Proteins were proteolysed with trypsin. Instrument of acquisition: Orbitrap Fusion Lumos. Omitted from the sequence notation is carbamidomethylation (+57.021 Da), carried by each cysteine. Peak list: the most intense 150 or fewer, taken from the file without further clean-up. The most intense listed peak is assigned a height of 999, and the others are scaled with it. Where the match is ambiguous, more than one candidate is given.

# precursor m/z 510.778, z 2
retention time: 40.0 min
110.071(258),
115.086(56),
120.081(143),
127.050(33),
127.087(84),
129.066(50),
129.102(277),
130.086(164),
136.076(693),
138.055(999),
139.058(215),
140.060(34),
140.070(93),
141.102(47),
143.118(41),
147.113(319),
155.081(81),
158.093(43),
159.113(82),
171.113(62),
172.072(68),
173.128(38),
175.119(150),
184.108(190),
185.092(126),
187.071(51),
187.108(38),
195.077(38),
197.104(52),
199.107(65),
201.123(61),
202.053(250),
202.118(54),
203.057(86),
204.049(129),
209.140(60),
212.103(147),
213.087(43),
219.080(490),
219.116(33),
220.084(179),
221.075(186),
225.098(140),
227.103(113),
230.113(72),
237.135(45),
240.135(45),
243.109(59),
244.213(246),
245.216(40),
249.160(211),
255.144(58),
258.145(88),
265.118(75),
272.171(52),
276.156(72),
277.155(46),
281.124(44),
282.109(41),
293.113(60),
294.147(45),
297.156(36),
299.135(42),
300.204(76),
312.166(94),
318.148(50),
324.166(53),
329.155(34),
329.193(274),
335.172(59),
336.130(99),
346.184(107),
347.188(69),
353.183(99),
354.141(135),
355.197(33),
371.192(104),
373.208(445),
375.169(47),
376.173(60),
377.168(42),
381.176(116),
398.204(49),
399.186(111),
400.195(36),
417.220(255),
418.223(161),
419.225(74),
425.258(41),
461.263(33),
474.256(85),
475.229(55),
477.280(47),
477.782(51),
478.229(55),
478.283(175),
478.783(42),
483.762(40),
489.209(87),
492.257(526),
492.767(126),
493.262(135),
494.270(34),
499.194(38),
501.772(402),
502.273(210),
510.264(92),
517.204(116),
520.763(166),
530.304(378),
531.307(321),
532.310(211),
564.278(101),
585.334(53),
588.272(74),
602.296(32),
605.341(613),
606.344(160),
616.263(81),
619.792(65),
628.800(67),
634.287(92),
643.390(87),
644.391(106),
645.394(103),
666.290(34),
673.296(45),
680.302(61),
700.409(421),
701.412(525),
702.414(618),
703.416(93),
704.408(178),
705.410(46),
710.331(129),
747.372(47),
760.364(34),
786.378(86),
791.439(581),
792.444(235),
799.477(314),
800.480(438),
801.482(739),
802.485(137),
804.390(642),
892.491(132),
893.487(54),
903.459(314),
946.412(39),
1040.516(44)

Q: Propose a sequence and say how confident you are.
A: QTSVLYGPR
Estimated confidence: confident, 99%

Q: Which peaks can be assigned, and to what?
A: 136.076: immonium Y, 605.341: y5+, 791.439: y7+, 492.257: y4+, 501.772: parent-H2O++, 329.193: y3+, 792.444: y7+ isotope, 502.273: parent-H2O++ isotope, 704.408: y6+, 606.344: y5+ isotope, 175.119: y1+, 212.103: b2-H2O+, 493.262: y4+ isotope, 892.491: y8+, 399.186: b4-NH3+, 312.166: y3-NH3+, 230.113: b2+, 255.144: y2-NH3+, 475.229: y4-NH3+, 202.118: a2+, 893.487: y8+ isotope, 272.171: y2+, 398.204: b4-H2O+, 705.410: y6+ isotope, 213.087: b2-NH3+, 158.093: y1-NH3+, 299.135: b3-H2O+, 494.270: y4+ 2nd isotope
Probably co-isolated: IYESHVGICTPEK, charge 3, m/z 511.59; its peaks: 147.113: y1+, 276.156: y2+, 277.155: b2+, 373.208: y3+, 474.256: y4+, 634.287: y5+, 747.372: y6+, 786.378: b7+, 804.390: y7+, 903.459: y8+, 1040.516: y9+